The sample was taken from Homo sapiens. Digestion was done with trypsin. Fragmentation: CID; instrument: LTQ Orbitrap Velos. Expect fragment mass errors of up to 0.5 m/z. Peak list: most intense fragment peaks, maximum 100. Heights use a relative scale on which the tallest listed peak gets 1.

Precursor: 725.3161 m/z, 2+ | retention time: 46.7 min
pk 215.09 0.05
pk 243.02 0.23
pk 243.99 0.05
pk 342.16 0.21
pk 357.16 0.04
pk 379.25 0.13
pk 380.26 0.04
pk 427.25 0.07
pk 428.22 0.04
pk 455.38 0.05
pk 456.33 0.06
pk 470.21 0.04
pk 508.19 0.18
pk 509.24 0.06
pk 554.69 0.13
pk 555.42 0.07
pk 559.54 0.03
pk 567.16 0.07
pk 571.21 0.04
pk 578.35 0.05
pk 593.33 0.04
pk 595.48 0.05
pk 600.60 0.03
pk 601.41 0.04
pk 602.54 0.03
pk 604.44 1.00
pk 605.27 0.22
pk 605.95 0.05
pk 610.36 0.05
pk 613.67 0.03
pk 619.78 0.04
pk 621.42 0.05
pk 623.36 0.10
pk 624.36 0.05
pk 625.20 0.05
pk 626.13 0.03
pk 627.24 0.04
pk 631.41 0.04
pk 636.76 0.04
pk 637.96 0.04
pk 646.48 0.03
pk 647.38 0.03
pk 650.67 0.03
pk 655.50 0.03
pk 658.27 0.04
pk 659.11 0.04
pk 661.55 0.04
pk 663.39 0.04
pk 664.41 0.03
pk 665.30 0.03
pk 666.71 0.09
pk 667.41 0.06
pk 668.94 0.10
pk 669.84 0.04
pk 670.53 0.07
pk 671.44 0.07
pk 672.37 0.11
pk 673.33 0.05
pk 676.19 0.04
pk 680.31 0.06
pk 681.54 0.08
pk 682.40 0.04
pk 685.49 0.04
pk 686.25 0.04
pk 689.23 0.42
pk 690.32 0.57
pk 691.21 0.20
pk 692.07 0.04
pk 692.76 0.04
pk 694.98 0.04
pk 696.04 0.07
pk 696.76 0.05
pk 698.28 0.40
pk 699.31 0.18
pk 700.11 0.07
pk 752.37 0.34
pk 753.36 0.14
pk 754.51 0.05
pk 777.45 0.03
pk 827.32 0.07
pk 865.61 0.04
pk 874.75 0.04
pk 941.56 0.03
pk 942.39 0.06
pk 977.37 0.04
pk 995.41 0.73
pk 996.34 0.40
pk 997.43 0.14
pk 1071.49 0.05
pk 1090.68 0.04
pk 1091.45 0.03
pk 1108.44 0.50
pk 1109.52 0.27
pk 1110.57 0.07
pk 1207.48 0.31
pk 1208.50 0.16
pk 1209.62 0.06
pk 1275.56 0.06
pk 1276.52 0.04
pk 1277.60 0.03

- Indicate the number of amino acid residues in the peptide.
  11 residues long.

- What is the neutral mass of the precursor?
  Mass (neutral) 1448.618 Da, computed as (m/z − 1.00728) × 2.

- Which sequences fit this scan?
  1. IEVLY(ph)EDEGFR 99%

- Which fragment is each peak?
  215.09: a2+ | 243.02: b2+ | 342.16: b3+ | 379.25: y3+ | 380.26: y3+ isotope | 427.25: a4+ | 455.38: b4+ | 508.19: y4+ | 509.24: y4+ isotope | 554.69: y8++ | 604.44: y9++ | 623.36: y5+ | 624.36: y5+ isotope | 668.94: y10++ | 680.31: b5-H2O+ | 698.28: b5+ | 699.31: b5+ isotope | 752.37: y6+ | 753.36: y6+ isotope | 827.32: b6+ | 942.39: b7+ | 977.37: y7-H2O+ | 995.41: y7+ | 996.34: y7+ isotope | 1071.49: b8+ | 1108.44: y8+ | 1109.52: y8+ isotope | 1207.48: y9+ | 1208.50: y9+ isotope | 1275.56: b10+ | 1276.52: b10+ isotope

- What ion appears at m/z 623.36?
  m/z 623.36, ion y5+, the last 5 residues (DEGFR), charge 1+.

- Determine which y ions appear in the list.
  y3, y4, y5, y6, y7, y8, y9 and y10.

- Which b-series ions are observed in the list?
  b2, b3, b4, b5, b6, b7, b8 and b10.

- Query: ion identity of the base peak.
  m/z: 604.44 | Ion: y9++ | Description: the last 9 residues (VLYEDEGFR), charge 2+